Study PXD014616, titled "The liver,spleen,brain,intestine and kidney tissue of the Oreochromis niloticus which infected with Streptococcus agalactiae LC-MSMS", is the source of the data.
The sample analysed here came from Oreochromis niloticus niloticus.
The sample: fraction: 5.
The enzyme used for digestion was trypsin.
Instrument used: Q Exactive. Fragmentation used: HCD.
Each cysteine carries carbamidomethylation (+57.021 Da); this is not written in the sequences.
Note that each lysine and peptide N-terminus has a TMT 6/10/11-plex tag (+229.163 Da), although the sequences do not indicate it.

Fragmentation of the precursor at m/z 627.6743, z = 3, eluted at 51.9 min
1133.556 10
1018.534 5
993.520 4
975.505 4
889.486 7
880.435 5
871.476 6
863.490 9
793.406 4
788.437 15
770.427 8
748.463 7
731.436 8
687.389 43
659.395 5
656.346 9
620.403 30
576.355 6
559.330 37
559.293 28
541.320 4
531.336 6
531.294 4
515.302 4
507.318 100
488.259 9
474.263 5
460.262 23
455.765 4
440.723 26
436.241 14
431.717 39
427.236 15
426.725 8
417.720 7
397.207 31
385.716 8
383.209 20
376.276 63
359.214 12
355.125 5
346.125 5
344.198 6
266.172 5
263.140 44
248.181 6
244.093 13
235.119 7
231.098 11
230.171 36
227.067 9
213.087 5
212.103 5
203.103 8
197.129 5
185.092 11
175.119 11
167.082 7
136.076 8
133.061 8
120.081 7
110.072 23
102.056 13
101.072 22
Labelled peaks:
376.276 y1 +K
507.318 y2 +M
620.403 y3 +L
748.463 y4 +Q
863.490 y5 +D
359.214 b1 +E
460.262 b2 +T
559.330 b3 +V
687.389 b4 +Q
788.437 b5 +T
889.486 b6 +T
1018.534 b7 +E
1133.556 b8 +D
731.436 y4-NH3
975.505 y6-NH3
488.259 y6-NH3 2+
541.320 b3-H2O
770.427 b5-H2O
871.476 b6-H2O
531.336 a3
659.395 a4
185.092 int. TT-H2O
203.103 int. TT
213.087 int. TE-H2O
231.098 int. TE
244.093 int. DQ
346.125 int. TED
101.072 Imm-Q
102.056 Imm-E
230.171 whole tag
Candidates:
  ETVQTTEDQLMK: 99%
Formula: C74[13C]8H139N17[15N]2O28S; Monoisotopic mass: 1879.9967 Da; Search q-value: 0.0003; Observed mass: 1880.001 Da